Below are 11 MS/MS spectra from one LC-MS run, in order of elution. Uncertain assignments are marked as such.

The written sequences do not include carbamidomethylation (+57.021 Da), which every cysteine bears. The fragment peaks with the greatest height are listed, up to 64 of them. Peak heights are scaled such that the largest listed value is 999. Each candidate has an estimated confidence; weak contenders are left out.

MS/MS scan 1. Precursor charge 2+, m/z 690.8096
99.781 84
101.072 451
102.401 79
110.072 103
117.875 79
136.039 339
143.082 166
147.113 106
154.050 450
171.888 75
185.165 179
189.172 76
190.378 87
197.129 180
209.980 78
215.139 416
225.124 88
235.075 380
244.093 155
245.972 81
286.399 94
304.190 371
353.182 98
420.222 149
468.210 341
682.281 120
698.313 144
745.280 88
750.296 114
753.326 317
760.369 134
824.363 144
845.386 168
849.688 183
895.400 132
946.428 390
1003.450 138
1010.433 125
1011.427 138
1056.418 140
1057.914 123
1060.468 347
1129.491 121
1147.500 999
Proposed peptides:
- ELQDAAMQEAM(+15.99)K (0.45)
- ELQDAAM(+15.99)QEAMK (0.45)
Same sequence; the site is what is uncertain.
Marked peaks (top candidate):
99.781 84 ?
101.072 451 imm. Q
102.401 79 ?
110.072 103 ?
117.875 79 ?
136.039 339 ?
143.082 166 ?
147.113 106 y(1)
154.050 450 ?
171.888 75 ?
185.165 179 ?
189.172 76 ?
190.378 87 ?
197.129 180 ?
209.980 78 ?
215.139 416 a(2)
225.124 88 b(2)-18
235.075 380 ?
244.093 155 ?
245.972 81 ?
286.399 94 ?
304.190 371 ?
353.182 98 b(3)-18
420.222 149 ?
468.210 341 b(4)-18
682.281 120 ?
698.313 144 ?
745.280 88 ?
750.296 114 ?
753.326 317 y(6)
760.369 134 y(7)-64
824.363 144 y(7)
845.386 168 ?
849.688 183 ?
895.400 132 y(8)
946.428 390 ?
1003.450 138 ?
1010.433 125 y(9)
1011.427 138 ?
1056.418 140 ?
1057.914 123 ?
1060.468 347 ?
1129.491 121 ?
1147.500 999 ?
Probably mixed in: SM(+15.99)SGGTFYDSGTR (2+, m/z 691.29): 235.08 is b(2), 420.22 is y(4), 698.31 is y(6), 946.43 is y(8), 1003.45 is y(9), 1060.47 is y(10), 1147.50 is y(11)

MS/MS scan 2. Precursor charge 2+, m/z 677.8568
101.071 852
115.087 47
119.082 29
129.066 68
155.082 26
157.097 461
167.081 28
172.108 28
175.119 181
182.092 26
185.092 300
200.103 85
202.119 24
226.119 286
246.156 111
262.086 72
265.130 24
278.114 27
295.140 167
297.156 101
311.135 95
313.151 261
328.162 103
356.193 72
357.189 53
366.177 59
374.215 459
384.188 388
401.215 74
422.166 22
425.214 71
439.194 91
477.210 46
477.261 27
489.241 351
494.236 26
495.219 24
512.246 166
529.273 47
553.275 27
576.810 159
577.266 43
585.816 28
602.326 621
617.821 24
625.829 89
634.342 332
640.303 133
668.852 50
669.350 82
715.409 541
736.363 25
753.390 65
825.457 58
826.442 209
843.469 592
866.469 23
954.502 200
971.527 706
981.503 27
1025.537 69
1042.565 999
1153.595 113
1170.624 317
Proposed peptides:
- SPQAQQILDQAR (0.99)
Modified residues: none | Precursor mass error: -0.8 ppm | Share of listed intensity explained: 93%
Marked peaks:
101.071 852 imm. Q
115.087 47 ?
119.082 29 ?
129.066 68 ?
155.082 26 ?
157.097 461 a(2)
167.081 28 b(2)-18
172.108 28 internal QA-28
175.119 181 y(1)
182.092 26 ?
185.092 300 b(2)
200.103 85 internal QA
202.119 24 ?
226.119 286 internal PQ
246.156 111 y(2)
262.086 72 ?
265.130 24 ?
278.114 27 ?
295.140 167 b(3)-18
297.156 101 internal PQA
311.135 95 ?
313.151 261 b(3)
328.162 103 internal QAQ
356.193 72 a(4)
357.189 53 y(3)-17
366.177 59 b(4)-18
374.215 459 y(3)
384.188 388 b(4)
401.215 74 ?
422.166 22 ?
425.214 71 internal PQAQ
439.194 91 ?
477.210 46 ?
477.261 27 y(8)-18^2
489.241 351 y(4)
494.236 26 b(5)-18
495.219 24 b(5)-17
512.246 166 b(5)
529.273 47 ?
553.275 27 internal PQAQQ
576.810 159 y(10)-18^2
577.266 43 ?
585.816 28 y(10)^2
602.326 621 y(5)
617.821 24 ?
625.829 89 y(11)-17^2
634.342 332 y(11)^2
640.303 133 b(6)
668.852 50 p-18^2
669.350 82 p-17^2
715.409 541 y(6)
736.363 25 b(7)-17
753.390 65 b(7)
825.457 58 y(7)-18
826.442 209 y(7)-17
843.469 592 y(7)
866.469 23 b(8)
954.502 200 y(8)-17
971.527 706 y(8)
981.503 27 b(9)
1025.537 69 y(9)-17
1042.565 999 y(9)
1153.595 113 y(10)-17
1170.624 317 y(10)

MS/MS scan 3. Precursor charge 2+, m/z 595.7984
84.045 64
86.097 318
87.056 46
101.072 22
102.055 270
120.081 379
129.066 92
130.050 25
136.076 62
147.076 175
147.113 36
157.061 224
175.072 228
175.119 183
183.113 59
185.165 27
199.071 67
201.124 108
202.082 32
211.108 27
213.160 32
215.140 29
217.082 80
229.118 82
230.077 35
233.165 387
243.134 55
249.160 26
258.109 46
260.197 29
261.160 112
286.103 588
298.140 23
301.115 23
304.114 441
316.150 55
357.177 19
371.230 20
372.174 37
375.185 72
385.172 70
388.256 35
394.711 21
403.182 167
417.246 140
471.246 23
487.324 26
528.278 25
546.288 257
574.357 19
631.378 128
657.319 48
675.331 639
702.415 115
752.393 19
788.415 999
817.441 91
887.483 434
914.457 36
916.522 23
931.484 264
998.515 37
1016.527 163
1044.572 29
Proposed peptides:
- SSEVLEEIER (0.99)
Modified residues: none | Precursor mass error: -0.3 ppm | Share of listed intensity explained: 74%
Marked peaks:
84.045 64 imm. E-18
86.097 318 imm. L/I
87.056 46 ?
101.072 22 ?
102.055 270 imm. E
120.081 379 ?
129.066 92 ?
130.050 25 ?
136.076 62 ?
147.076 175 a(2)
147.113 36 ?
157.061 224 b(2)-18
175.072 228 b(2)
175.119 183 y(1)
183.113 59 ?
185.165 27 internal VL-28
199.071 67 internal SE-18
201.124 108 internal EV-28
202.082 32 ?
211.108 27 internal EV-18
213.160 32 internal VL
215.140 29 internal LE-28
217.082 80 internal SE
229.118 82 internal EV
230.077 35 ?
233.165 387 ?
243.134 55 internal LE
249.160 26 ?
258.109 46 ?
260.197 29 ?
261.160 112 ?
286.103 588 b(3)-18
298.140 23 internal SEV-18
301.115 23 ?
304.114 441 b(3)
316.150 55 internal SEV
357.177 19 ?
371.230 20 ?
372.174 37 internal LEE
375.185 72 a(4)
385.172 70 b(4)-18
388.256 35 ?
394.711 21 y(6)^2
403.182 167 b(4)
417.246 140 y(3)
471.246 23 internal EVLE
487.324 26 ?
528.278 25 y(4)-18
546.288 257 y(4)
574.357 19 ?
631.378 128 ?
657.319 48 y(5)-18
675.331 639 y(5)
702.415 115 ?
752.393 19 ?
788.415 999 y(6)
817.441 91 ?
887.483 434 y(7)
914.457 36 ?
916.522 23 ?
931.484 264 ?
998.515 37 y(8)-18
1016.527 163 y(8)
1044.572 29 ?
Probably mixed in: FLNDAGSVQLK (2+, m/z 596.32): 147.11 is y(1), 260.20 is y(2), 261.16 is b(2), 388.26 is y(3), 487.32 is y(4), 574.36 is y(5), 631.38 is y(6), 702.42 is y(7), 817.44 is y(8), 931.48 is y(9), 1044.57 is y(10)

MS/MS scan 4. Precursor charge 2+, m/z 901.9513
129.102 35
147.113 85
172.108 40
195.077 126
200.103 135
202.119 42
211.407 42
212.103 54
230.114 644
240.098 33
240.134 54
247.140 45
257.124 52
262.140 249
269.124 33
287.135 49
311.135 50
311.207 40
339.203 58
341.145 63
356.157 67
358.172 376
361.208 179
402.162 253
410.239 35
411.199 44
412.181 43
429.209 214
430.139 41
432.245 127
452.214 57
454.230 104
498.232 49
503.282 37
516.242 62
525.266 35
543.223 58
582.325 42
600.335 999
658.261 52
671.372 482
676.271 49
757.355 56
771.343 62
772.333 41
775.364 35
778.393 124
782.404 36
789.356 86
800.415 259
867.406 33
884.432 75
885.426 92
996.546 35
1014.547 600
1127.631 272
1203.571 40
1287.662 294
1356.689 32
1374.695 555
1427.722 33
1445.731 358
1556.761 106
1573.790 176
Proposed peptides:
- TQQASCLLTEAPAAVDK (0.99)
Modified residues: only the fixed ones | Precursor mass error: +0.0 ppm | Share of listed intensity explained: 87%
Marked peaks:
129.102 35 y(1)-18
147.113 85 y(1)
172.108 40 internal QA-28
195.077 126 ?
200.103 135 internal QA
202.119 42 a(2)
211.407 42 ?
212.103 54 b(2)-18
230.114 644 b(2)
240.098 33 ?
240.134 54 internal APA
247.140 45 ?
257.124 52 internal QQ
262.140 249 y(2)
269.124 33 internal QAS-18
287.135 49 internal QAS
311.135 50 ?
311.207 40 ?
339.203 58 internal PAAV
341.145 63 b(3)-17
356.157 67 ?
358.172 376 b(3)
361.208 179 y(3)
402.162 253 ?
410.239 35 ?
411.199 44 b(4)-18
412.181 43 b(4)-17
429.209 214 b(4)
430.139 41 ?
432.245 127 y(4)
452.214 57 ?
454.230 104 internal PAAVD
498.232 49 b(5)-18
503.282 37 y(5)
516.242 62 b(5)
525.266 35 ?
543.223 58 ?
582.325 42 y(6)-18
600.335 999 y(6)
658.261 52 b(6)-18
671.372 482 y(7)
676.271 49 b(6)
757.355 56 ?
771.343 62 b(7)-18
772.333 41 b(7)-17
775.364 35 ?
778.393 124 y(15)-18^2
782.404 36 y(8)-18
789.356 86 b(7)
800.415 259 y(8)
867.406 33 ?
884.432 75 b(8)-18
885.426 92 ?
996.546 35 ?
1014.547 600 y(10)
1127.631 272 y(11)
1203.571 40 b(11)
1287.662 294 y(12)
1356.689 32 y(13)-18
1374.695 555 y(13)
1427.722 33 y(14)-18
1445.731 358 y(14)
1556.761 106 y(15)-17
1573.790 176 y(15)

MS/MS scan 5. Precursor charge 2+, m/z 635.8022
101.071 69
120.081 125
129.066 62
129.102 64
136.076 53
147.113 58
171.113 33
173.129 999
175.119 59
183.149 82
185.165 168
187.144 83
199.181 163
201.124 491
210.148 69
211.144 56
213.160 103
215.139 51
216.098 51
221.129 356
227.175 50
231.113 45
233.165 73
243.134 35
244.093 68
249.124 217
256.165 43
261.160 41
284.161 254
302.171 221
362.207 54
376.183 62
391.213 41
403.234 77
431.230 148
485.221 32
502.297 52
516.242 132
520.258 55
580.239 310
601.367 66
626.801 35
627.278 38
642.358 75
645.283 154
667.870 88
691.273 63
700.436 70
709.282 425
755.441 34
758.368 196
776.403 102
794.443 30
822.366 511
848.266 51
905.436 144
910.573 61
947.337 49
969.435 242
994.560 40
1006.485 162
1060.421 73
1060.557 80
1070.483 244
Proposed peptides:
- SLTFLEGM(+15.99)NDK (0.99)
Modified residues: oxidation on M8 | Precursor mass error: -1.0 ppm | Share of listed intensity explained: 73%
Marked peaks:
101.071 69 ?
120.081 125 imm. F
129.066 62 ?
129.102 64 y(1)-18
136.076 53 ?
147.113 58 y(1)
171.113 33 ?
173.129 999 a(2)
175.119 59 ?
183.149 82 ?
185.165 168 ?
187.144 83 internal LT-28
199.181 163 ?
201.124 491 b(2)
210.148 69 ?
211.144 56 ?
213.160 103 ?
215.139 51 internal LT
216.098 51 ?
221.129 356 internal TF-28
227.175 50 ?
231.113 45 internal TF-18
233.165 73 internal FL-28
243.134 35 internal LE
244.093 68 ?
249.124 217 internal TF
256.165 43 ?
261.160 41 internal FL
284.161 254 b(3)-18
302.171 221 b(3)
362.207 54 internal LTF
376.183 62 y(3)
391.213 41 ?
403.234 77 ?
431.230 148 b(4)-18
485.221 32 y(8)^2
502.297 52 ?
516.242 132 y(5)-64
520.258 55 ?
580.239 310 y(5)
601.367 66 ?
626.801 35 p-18^2
627.278 38 ?
642.358 75 ?
645.283 154 y(6)-64
667.870 88 ?
691.273 63 y(6)-18
700.436 70 ?
709.282 425 y(6)
755.441 34 ?
758.368 196 y(7)-64
776.403 102 ?
794.443 30 ?
822.366 511 y(7)
848.266 51 ?
905.436 144 y(8)-64
910.573 61 ?
947.337 49 ?
969.435 242 y(8)
994.560 40 ?
1006.485 162 y(9)-64
1060.421 73 ?
1060.557 80 ?
1070.483 244 y(9)

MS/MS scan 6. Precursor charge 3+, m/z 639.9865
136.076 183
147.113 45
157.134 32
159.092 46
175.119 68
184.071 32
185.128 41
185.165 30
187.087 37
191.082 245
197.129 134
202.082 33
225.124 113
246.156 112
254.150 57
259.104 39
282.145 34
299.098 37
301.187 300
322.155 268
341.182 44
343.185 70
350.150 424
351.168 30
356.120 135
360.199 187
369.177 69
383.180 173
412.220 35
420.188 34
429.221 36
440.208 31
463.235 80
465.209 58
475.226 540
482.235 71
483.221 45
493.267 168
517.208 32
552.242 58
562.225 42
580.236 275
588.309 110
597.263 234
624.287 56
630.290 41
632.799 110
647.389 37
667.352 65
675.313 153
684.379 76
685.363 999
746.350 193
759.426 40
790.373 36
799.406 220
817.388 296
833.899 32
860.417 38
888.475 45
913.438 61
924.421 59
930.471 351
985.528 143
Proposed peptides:
- LAEGYVQGDPEDVAIVDK (0.90)
Modified residues: none | Precursor mass error: +0.5 ppm | Share of listed intensity explained: 9%
Marked peaks:
136.076 183 imm. Y
147.113 45 y(1)
157.134 32 a(2)
159.092 46 ?
175.119 68 ?
184.071 32 ?
185.128 41 b(2)
185.165 30 ?
187.087 37 ?
191.082 245 ?
197.129 134 ?
202.082 33 ?
225.124 113 ?
246.156 112 ?
254.150 57 ?
259.104 39 ?
282.145 34 ?
299.098 37 ?
301.187 300 ?
322.155 268 ?
341.182 44 ?
343.185 70 ?
350.150 424 ?
351.168 30 ?
356.120 135 ?
360.199 187 ?
369.177 69 ?
383.180 173 ?
412.220 35 ?
420.188 34 ?
429.221 36 ?
440.208 31 ?
463.235 80 ?
465.209 58 ?
475.226 540 ?
482.235 71 ?
483.221 45 ?
493.267 168 y(9)^2
517.208 32 ?
552.242 58 ?
562.225 42 ?
580.236 275 ?
588.309 110 ?
597.263 234 ?
624.287 56 ?
630.290 41 ?
632.799 110 ?
647.389 37 ?
667.352 65 ?
675.313 153 ?
684.379 76 ?
685.363 999 ?
746.350 193 ?
759.426 40 y(7)
790.373 36 ?
799.406 220 ?
817.388 296 ?
833.899 32 ?
860.417 38 ?
888.475 45 y(8)
913.438 61 ?
924.421 59 ?
930.471 351 ?
985.528 143 y(9)

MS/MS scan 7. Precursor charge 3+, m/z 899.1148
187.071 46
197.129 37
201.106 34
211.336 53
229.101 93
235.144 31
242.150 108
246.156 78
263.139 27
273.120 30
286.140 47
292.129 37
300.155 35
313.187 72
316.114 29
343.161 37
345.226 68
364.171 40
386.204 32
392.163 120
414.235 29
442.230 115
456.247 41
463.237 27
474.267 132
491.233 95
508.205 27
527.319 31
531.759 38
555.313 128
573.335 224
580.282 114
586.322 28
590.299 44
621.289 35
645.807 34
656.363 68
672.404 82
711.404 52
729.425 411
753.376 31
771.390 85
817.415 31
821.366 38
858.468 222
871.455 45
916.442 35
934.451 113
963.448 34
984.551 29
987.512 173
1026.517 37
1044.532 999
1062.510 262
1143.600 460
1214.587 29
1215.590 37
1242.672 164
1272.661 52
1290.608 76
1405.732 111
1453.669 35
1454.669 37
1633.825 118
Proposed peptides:
- AAVAELTDYQPMYVVGEEGVVEVAR (0.99)
Modified residues: none | Precursor mass error: +0.6 ppm | Share of listed intensity explained: 86%
Marked peaks:
187.071 46 internal GE
197.129 37 ?
201.106 34 internal PM-28
211.336 53 ?
229.101 93 internal PM
235.144 31 internal YV-28
242.150 108 b(3)
246.156 78 y(2)
263.139 27 internal YV
273.120 30 ?
286.140 47 internal VGE
292.129 37 internal YQ
300.155 35 internal VAE
313.187 72 b(4)
316.114 29 internal GEE
343.161 37 ?
345.226 68 y(3)
364.171 40 ?
386.204 32 ?
392.163 120 internal PMY
414.235 29 a(5)
442.230 115 b(5)
456.247 41 ?
463.237 27 ?
474.267 132 y(4)
491.233 95 internal PMYV
508.205 27 internal TDYQ
527.319 31 a(6)
531.759 38 ?
555.313 128 b(6)
573.335 224 y(5)
580.282 114 ?
586.322 28 ?
590.299 44 internal PMYVV
621.289 35 ?
645.807 34 ?
656.363 68 b(7)
672.404 82 y(6)
711.404 52 ?
729.425 411 y(7)
753.376 31 b(8)-18
771.390 85 b(8)
817.415 31 y(15)^2
821.366 38 ?
858.468 222 y(8)
871.455 45 ?
916.442 35 b(9)-18
934.451 113 b(9)
963.448 34 ?
984.551 29 ?
987.512 173 y(9)
1026.517 37 y(10)-18
1044.532 999 y(10)
1062.510 262 b(10)
1143.600 460 y(11)
1214.587 29 ?
1215.590 37 ?
1242.672 164 y(12)
1272.661 52 ?
1290.608 76 b(12)
1405.732 111 y(13)
1453.669 35 b(13)
1454.669 37 b(13) iso1
1633.825 118 y(15)

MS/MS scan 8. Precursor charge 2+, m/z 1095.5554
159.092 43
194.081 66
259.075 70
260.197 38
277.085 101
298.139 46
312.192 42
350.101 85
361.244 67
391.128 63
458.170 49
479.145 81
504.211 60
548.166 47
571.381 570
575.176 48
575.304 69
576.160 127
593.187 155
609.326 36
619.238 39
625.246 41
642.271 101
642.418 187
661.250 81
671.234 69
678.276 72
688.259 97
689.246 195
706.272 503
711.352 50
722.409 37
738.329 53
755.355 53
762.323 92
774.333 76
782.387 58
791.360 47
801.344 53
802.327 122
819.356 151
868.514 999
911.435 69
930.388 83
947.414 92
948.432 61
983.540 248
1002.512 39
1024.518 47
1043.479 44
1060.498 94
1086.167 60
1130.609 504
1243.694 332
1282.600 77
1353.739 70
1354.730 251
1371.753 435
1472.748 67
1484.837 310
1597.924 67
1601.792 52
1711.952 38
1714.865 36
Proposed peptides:
- SDM(+15.99)ENLIQIFDPEAPLTIK (0.99)
Modified residues: oxidation on M3 | Precursor mass error: +1.7 ppm | Share of listed intensity explained: 83%
Marked peaks:
159.092 43 ?
194.081 66 ?
259.075 70 internal M(+15.99)E-18
260.197 38 y(2)
277.085 101 internal M(+15.99)E
298.139 46 internal PEA
312.192 42 internal PLT
350.101 85 b(3)
361.244 67 y(3)
391.128 63 internal M(+15.99)EN
458.170 49 ?
479.145 81 b(4)
504.211 60 internal M(+15.99)ENL
548.166 47 ?
571.381 570 y(5)
575.176 48 b(5)-18
575.304 69 ?
576.160 127 b(5)-17
593.187 155 b(5)
609.326 36 internal PEAPLT
619.238 39 ?
625.246 41 ?
642.271 101 b(6)-64
642.418 187 y(6)
661.250 81 ?
671.234 69 ?
678.276 72 a(6)
688.259 97 b(6)-18
689.246 195 b(6)-17
706.272 503 b(6)
711.352 50 ?
722.409 37 ?
738.329 53 ?
755.355 53 b(7)-64
762.323 92 ?
774.333 76 ?
782.387 58 ?
791.360 47 a(7)
801.344 53 b(7)-18
802.327 122 b(7)-17
819.356 151 b(7)
868.514 999 y(8)
911.435 69 ?
930.388 83 b(8)-17
947.414 92 b(8)
948.432 61 ?
983.540 248 y(9)
1002.512 39 ?
1024.518 47 ?
1043.479 44 b(9)-17
1060.498 94 b(9)
1086.167 60 ?
1130.609 504 y(10)
1243.694 332 y(11)
1282.600 77 ?
1353.739 70 y(12)-18
1354.730 251 y(12)-17
1371.753 435 y(12)
1472.748 67 ?
1484.837 310 y(13)
1597.924 67 y(14)
1601.792 52 ?
1711.952 38 y(15)
1714.865 36 ?

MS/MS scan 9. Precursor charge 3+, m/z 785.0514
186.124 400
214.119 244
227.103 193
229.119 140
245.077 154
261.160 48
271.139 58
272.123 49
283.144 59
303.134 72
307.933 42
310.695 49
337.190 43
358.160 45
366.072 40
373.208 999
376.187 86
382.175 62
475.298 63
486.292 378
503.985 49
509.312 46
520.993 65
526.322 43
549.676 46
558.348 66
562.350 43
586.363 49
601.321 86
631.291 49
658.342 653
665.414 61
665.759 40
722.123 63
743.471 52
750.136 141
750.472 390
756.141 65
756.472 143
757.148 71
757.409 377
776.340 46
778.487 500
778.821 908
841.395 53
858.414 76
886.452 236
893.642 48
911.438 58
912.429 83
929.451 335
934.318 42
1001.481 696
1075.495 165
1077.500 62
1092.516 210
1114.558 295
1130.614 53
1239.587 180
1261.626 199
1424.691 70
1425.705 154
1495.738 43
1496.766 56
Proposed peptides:
- NVGAGMTGGLAYFLDEVGDLPEK (0.99)
Modified residues: none | Precursor mass error: +0.7 ppm | Share of listed intensity explained: 65%
Marked peaks:
186.124 400 a(2)
214.119 244 b(2)
227.103 193 internal PE
229.119 140 internal LD
245.077 154 internal DE
261.160 48 internal FL
271.139 58 b(3)
272.123 49 internal VGD
283.144 59 ?
303.134 72 ?
307.933 42 ?
310.695 49 ?
337.190 43 ?
358.160 45 internal LDE
366.072 40 ?
373.208 999 y(3)
376.187 86 internal FLD
382.175 62 b(5)-17
475.298 63 ?
486.292 378 y(4)
503.985 49 ?
509.312 46 ?
520.993 65 ?
526.322 43 ?
549.676 46 ?
558.348 66 ?
562.350 43 ?
586.363 49 ?
601.321 86 y(5)
631.291 49 b(7)
658.342 653 y(6)
665.414 61 ?
665.759 40 ?
722.123 63 ?
743.471 52 ?
750.136 141 ?
750.472 390 ?
756.141 65 ?
756.472 143 ?
757.148 71 ?
757.409 377 y(7)
776.340 46 ?
778.487 500 ?
778.821 908 ?
841.395 53 b(10)-17
858.414 76 b(10)
886.452 236 y(8)
893.642 48 ?
911.438 58 b(11)-18
912.429 83 b(11)-17
929.451 335 b(11)
934.318 42 ?
1001.481 696 y(9)
1075.495 165 b(12)-17
1077.500 62 ?
1092.516 210 b(12)
1114.558 295 y(10)
1130.614 53 ?
1239.587 180 b(13)
1261.626 199 y(11)
1424.691 70 y(12)
1425.705 154 ?
1495.738 43 y(13)
1496.766 56 ?

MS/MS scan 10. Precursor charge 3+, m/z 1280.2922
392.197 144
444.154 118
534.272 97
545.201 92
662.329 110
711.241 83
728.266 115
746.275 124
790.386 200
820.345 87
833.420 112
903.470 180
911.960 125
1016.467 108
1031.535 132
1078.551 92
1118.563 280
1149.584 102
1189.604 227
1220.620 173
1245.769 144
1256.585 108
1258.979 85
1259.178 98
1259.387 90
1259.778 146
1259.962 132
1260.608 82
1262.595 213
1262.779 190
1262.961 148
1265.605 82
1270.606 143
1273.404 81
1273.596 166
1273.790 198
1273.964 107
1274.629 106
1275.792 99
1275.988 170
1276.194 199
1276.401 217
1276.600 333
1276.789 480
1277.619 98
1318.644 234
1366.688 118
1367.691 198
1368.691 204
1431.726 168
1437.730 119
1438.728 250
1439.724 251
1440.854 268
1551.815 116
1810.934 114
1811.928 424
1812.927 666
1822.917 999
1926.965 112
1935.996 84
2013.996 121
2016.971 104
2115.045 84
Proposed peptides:
- GGEDQGYLTIQQENEQIIPFFLEASQIQQMVER (0.90)
Modified residues: none | Precursor mass error: +0.7 ppm | Share of listed intensity explained: 30%
Marked peaks:
392.197 144 internal PFF
444.154 118 ?
534.272 97 y(4)
545.201 92 ?
662.329 110 y(5)
711.241 83 ?
728.266 115 ?
746.275 124 ?
790.386 200 y(6)
820.345 87 b(8)
833.420 112 ?
903.470 180 y(7)
911.960 125 y(15)^2
1016.467 108 b(10)-18
1031.535 132 y(8)
1078.551 92 ?
1118.563 280 y(9)
1149.584 102 ?
1189.604 227 y(10)
1220.620 173 ?
1245.769 144 ?
1256.585 108 ?
1258.979 85 ?
1259.178 98 ?
1259.387 90 ?
1259.778 146 ?
1259.962 132 ?
1260.608 82 ?
1262.595 213 ?
1262.779 190 ?
1262.961 148 ?
1265.605 82 ?
1270.606 143 ?
1273.404 81 ?
1273.596 166 ?
1273.790 198 ?
1273.964 107 ?
1274.629 106 p-17^3
1275.792 99 ?
1275.988 170 ?
1276.194 199 ?
1276.401 217 ?
1276.600 333 ?
1276.789 480 ?
1277.619 98 ?
1318.644 234 y(11)
1366.688 118 ?
1367.691 198 ?
1368.691 204 ?
1431.726 168 y(12)
1437.730 119 ?
1438.728 250 ?
1439.724 251 ?
1440.854 268 ?
1551.815 116 ?
1810.934 114 ?
1811.928 424 ?
1812.927 666 ?
1822.917 999 y(15)
1926.965 112 ?
1935.996 84 y(16)
2013.996 121 ?
2016.971 104 b(18)
2115.045 84 ?

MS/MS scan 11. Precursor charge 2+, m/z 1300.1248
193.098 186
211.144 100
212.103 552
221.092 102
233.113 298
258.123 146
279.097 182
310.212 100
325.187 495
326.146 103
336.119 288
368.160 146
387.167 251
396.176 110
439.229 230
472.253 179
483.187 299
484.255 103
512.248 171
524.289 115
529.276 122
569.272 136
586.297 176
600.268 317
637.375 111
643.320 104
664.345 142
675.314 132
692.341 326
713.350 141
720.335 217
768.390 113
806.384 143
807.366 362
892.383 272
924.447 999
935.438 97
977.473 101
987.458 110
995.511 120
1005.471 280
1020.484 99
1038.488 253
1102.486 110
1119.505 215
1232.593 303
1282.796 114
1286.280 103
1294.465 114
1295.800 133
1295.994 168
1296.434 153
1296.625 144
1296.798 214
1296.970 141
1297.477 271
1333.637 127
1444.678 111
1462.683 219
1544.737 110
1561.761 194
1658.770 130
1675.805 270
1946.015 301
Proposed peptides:
- WAEYGLGDINLTEVNPNLFGYDV (0.99)
Modified residues: none | Precursor mass error: +2.8 ppm | Share of listed intensity explained: 68%
Marked peaks:
193.098 186 internal YG-28
211.144 100 ?
212.103 552 internal NP
221.092 102 internal YG
233.113 298 y(2)
258.123 146 b(2)
279.097 182 internal YD
310.212 100 ?
325.187 495 internal PNL
326.146 103 internal NPN
336.119 288 internal GYD
368.160 146 internal FGY
387.167 251 b(3)
396.176 110 y(3)
439.229 230 internal NPNL
472.253 179 internal PNLF
483.187 299 internal FGYD
484.255 103 ?
512.248 171 ?
524.289 115 ?
529.276 122 internal PNLFG
569.272 136 ?
586.297 176 ?
600.268 317 y(5)
637.375 111 ?
643.320 104 ?
664.345 142 ?
675.314 132 ?
692.341 326 a(6)
713.350 141 y(6)
720.335 217 b(6)
768.390 113 ?
806.384 143 ?
807.366 362 ?
892.383 272 b(8)
924.447 999 y(8)
935.438 97 ?
977.473 101 a(9)
987.458 110 b(9)-18
995.511 120 ?
1005.471 280 b(9)
1020.484 99 y(9)-18
1038.488 253 y(9)
1102.486 110 b(10)-17
1119.505 215 b(10)
1232.593 303 b(11)
1282.796 114 ?
1286.280 103 ?
1294.465 114 ?
1295.800 133 ?
1295.994 168 ?
1296.434 153 ?
1296.625 144 ?
1296.798 214 ?
1296.970 141 ?
1297.477 271 ?
1333.637 127 b(12)
1444.678 111 b(13)-18
1462.683 219 b(13)
1544.737 110 b(14)-17
1561.761 194 b(14)
1658.770 130 b(15)-17
1675.805 270 b(15)
1946.015 301 ?

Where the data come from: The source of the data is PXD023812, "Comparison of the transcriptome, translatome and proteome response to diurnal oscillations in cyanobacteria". Sample: Synechocystis sp. PCC 6803 substr. GT-I. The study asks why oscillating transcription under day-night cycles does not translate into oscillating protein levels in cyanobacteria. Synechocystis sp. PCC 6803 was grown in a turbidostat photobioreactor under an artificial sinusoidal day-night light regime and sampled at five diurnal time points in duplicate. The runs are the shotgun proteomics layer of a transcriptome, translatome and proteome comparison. Sample conditions: strain: PCC 6803 substrain GT-I; material: cells; medium: BG-11; setting: turbidostat photobioreactor, artificial day-night light regime, 7% CO2. The protein sample was treated with trypsin for digestion. How were the spectra acquired? On Q Exactive HF, using HCD.